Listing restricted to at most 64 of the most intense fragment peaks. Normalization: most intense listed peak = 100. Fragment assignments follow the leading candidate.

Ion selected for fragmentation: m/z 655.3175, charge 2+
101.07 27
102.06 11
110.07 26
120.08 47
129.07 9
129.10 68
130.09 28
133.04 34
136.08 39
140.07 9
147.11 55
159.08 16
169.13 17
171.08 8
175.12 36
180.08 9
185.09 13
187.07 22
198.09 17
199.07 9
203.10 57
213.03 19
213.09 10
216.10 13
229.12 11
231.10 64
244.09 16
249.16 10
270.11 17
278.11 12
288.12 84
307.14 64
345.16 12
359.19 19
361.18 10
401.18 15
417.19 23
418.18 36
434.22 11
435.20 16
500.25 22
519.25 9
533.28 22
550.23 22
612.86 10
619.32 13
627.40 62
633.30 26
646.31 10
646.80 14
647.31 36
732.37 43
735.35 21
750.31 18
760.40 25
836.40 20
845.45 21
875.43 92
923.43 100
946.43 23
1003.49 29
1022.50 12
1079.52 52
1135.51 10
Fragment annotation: y1 +K 147.11; y2 +C(+57.02) 307.14; y3 +Q 435.20; y4 +D 550.23; b3 +RDE 401.18; b4 +V 500.25; b5 +F 647.31; b6 +L 760.40; b7 +D 875.43; b8 +Q 1003.49; y1-H2O 129.10; y1-NH3 130.09; y3-H2O 417.19; y3-NH3 418.18; y9-H2O 1135.51; a5 619.32; parent-H2O(2+) 646.31; parent-NH3(2+) 646.80; immonium Q 101.07; immonium E 102.06; immonium F 120.08; immonium C(cam) 133.04
First choice: RDEVFLDQC(+57.02)K - 0.99
PTMs: carbamidomethylation on C9
Elemental formula: C55H88N16O19S
Calculated monoisotopic mass: 1308.6132 Da
Precursor error: +5.5 ppm
Intensity explained: 40%
Backbone bonds with an ion: 7 of 9
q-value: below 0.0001
Observed mass: 1308.620 Da
Order not shown by the fragments: R1-E3

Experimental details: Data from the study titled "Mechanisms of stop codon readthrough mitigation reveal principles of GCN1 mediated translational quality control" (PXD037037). The study's record names Caenorhabditis elegans and Homo sapiens. Enzyme: trypsin. Measured on Q Exactive HF (HCD).